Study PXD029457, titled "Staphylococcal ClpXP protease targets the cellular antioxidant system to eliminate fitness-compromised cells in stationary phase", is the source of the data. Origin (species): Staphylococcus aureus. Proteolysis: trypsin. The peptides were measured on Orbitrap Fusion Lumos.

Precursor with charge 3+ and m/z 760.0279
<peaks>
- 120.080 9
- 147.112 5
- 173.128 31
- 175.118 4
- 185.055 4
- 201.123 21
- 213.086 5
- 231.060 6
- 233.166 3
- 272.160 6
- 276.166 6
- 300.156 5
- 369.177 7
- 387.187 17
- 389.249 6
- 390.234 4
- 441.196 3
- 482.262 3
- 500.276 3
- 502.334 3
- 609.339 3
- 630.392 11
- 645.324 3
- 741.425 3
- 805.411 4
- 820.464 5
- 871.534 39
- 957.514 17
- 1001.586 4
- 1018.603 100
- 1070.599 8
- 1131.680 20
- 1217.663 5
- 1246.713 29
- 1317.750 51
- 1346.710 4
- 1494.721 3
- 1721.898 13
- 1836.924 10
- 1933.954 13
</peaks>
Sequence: DDNPDLDFEFIHW[+31.9898]LVSGVK (85%) or another sequence or form (15%)
Modifications: dioxidation on W13 | Mass error: +1.3 ppm | Protein: Transcription antitermination protein NusB (nusB, P65577) | Residues: 35-53 | Precursor neutral mass: 2277.062 Da | Order not shown by the fragments: L6-F8, W13-V15, S16-V18
Annotation:
imm F 120.080
y1 147.112
b2 231.060
y4 390.234
PDLD internal 441.196
y10^2 609.339
y16^3 645.324
y7 820.464
y8 957.514
y9 1070.599
y10 1217.663
y11 1346.710
y14 1721.898
y15 1836.924
y16 1933.954